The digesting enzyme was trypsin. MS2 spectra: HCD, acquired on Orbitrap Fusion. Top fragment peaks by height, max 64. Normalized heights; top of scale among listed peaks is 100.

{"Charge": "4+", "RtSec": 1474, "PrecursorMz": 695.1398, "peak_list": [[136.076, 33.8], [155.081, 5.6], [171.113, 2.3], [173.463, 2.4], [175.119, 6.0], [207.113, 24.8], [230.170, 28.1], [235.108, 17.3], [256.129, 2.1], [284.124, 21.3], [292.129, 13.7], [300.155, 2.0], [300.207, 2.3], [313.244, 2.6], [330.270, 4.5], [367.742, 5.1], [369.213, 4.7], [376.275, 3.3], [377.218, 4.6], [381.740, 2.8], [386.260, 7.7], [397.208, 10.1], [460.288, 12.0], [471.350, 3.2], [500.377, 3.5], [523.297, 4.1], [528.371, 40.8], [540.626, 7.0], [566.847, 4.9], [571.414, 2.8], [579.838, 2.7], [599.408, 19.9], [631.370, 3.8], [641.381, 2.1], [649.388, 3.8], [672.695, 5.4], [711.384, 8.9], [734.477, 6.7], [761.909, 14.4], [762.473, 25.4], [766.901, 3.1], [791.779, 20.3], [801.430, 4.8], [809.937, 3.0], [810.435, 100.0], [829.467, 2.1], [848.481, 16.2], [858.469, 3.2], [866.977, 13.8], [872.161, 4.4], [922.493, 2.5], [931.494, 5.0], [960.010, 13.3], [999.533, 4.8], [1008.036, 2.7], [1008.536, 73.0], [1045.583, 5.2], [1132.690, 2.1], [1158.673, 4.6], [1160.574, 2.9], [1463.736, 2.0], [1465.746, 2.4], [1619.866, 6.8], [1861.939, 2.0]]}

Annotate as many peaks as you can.
  175.119 y1
  460.288 y4
  1132.690 y8
  566.847 y8^2+
  631.370 y9^2+
  711.384 y10^2+
  761.909 y11^2+
  1619.866 y12
  810.435 y12^2+
  540.626 y12^3+
  866.977 y13^2+
  931.494 y14^2+
  960.010 y15^2+
  1008.536 y16^2+
  672.695 y16^3+
  791.779 y17^3+
  829.467 y18^3+
  848.481 y19^3+
  872.161 y20^3+
  235.108 b2
  292.129 b3
  762.473 b5
  381.740 b5^2+
  1045.583 b8
  523.297 b8^2+
  1158.673 b9
  579.838 b9^2+
  801.430 y12-H2O^2+
  858.469 y13-NH3^2+
  922.493 y14-H2O^2+
  999.533 y16-H2O^2+
  207.113 a2
  734.477 a5
  155.081 internal-PG
  171.113 internal-GL
  284.124 internal-PGE
  300.155 internal-GEL
  397.208 internal-PGEL
  471.350 internal-LK[TMT6plex]
  528.371 internal-GLK[TMT6plex]
  599.408 internal-AGLK[TMT6plex]
  641.381 internal-K[TMT6plex]PGE
  136.076 Y immonium
  230.170 cleaved tag

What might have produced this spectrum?
YAGLK[TMT6plex]PGELPTC[Carbamidomethyl]ESLK[TMT6plex]DTIAR 99%

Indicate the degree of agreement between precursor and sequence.
The deviation from the calculated m/z of 695.1373 is +3.7 ppm.

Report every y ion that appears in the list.
y1, y4, y8, y9, y10, y11, y12, y13, y14, y15, y16, y17, y18, y19 and y20.

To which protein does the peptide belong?
Phosphoglycerate mutase 2 (PGAM2, P15259), residues 142 to 162.